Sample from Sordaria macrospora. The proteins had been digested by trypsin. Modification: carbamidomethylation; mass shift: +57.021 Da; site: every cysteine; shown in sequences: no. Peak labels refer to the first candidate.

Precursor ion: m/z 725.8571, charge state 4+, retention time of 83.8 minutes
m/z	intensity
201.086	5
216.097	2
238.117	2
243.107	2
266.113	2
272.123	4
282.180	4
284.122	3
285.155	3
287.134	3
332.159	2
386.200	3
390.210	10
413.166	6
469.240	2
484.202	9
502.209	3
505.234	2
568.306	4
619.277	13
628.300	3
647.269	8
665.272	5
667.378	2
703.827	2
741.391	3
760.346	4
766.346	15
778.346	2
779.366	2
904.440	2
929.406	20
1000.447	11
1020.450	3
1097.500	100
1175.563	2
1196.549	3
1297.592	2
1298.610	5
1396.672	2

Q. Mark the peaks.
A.
390.210: y3 +SQR
505.234: y4 +D
619.277: y5 +N
766.346: y6 +F
929.406: y7 +Y
1000.447: y8 +A
1097.500: y9 +P
1196.549: y10 +V
1297.592: y11 +T
1396.672: y12 +V
502.209: b5
665.272: b6 +Y
778.346: b7 +L
1020.450: b10 +GGQ
284.122: b3-H2O
413.166: b4-H2O
484.202: b5-H2O
647.269: b6-H2O
760.346: b7-H2O
201.086: int AE
216.097: int TN
243.107: int GGQ
272.123: int AEA
285.155: int GQV
287.134: int TNA
332.159: int PAY
386.200: int GQVT

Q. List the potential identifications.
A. ETAEAYLGGQVTNAVVTVPAYFNDSQR (very strong, 99%)

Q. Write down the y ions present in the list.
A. y3, y4, y5, y6, y7, y8, y9, y10, y11 and y12.

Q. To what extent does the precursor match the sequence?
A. theoretical_mz=725.8570; error=+0.2 ppm.